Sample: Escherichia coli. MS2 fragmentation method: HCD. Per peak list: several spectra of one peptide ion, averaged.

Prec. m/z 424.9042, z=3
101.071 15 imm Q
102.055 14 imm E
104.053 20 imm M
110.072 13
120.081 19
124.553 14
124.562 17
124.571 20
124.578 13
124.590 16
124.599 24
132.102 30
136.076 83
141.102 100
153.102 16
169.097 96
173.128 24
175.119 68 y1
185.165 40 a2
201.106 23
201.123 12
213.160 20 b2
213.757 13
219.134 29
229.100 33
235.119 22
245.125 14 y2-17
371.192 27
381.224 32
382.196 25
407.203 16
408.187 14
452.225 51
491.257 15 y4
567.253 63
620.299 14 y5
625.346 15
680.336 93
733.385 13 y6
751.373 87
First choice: LVPMVIEQTSR [near certain]
Modified residues: none
Chemical formula: C55H97N15O17S
Calculated monoisotopic mass: 1271.6908 Da
Share of listed intensity explained: 18%
From protein: ATP-dependent Clp protease proteolytic subunit (clpP, P0A6G7)
Residues: 16-26
Stretches of unproven order: L1-V2, P3-V5, Q8-S10